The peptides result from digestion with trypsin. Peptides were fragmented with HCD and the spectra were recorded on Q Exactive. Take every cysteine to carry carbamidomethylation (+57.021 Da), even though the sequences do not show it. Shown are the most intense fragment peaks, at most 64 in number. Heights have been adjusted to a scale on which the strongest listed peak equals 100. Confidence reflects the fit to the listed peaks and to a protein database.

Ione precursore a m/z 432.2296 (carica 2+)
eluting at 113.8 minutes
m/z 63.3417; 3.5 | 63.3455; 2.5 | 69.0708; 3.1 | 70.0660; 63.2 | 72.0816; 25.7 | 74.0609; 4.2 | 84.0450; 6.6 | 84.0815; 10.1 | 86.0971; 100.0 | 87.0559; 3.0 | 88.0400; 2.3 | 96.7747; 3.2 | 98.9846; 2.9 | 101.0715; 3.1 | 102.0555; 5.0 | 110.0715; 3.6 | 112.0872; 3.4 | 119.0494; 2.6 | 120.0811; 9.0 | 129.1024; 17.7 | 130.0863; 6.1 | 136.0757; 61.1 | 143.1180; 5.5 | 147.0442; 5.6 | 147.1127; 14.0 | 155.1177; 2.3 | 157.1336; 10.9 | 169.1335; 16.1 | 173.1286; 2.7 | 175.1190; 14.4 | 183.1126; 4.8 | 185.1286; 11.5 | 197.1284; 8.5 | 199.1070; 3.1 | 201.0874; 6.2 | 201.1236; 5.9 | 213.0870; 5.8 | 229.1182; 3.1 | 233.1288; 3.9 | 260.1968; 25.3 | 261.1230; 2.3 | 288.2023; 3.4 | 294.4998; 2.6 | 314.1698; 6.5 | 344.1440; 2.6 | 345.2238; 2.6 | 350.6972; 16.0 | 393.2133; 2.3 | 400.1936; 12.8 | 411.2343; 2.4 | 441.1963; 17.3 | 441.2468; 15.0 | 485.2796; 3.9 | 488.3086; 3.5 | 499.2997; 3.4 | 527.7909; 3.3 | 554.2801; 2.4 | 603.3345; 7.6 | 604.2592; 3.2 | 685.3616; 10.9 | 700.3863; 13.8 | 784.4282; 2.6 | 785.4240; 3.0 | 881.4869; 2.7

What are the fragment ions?
70.07 immonium P, 84.08 immonium K-NH3, 86.10 immonium L/I, 88.04 immonium D, 129.10 y1-H2O, 130.09 y1-NH3, 136.08 immonium Y, 147.11 y1, 201.12 internal DL-CO, 213.09 internal PD, 229.12 internal DL, 233.13 a2, 260.20 y2, 261.12 b2, 344.14 internal DLD, 350.70 y6 2+, 441.20 internal PDLD, 488.31 y4, 554.28 internal PDLDI, 603.33 y5, 604.26 b5, 700.39 y6

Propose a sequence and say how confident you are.
YPDLDIK (0.99)

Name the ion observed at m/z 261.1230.
The peak at m/z 261.1230 comes from b2, that is, the first 2 residues (YP), charge 1+.

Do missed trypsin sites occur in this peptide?
None present.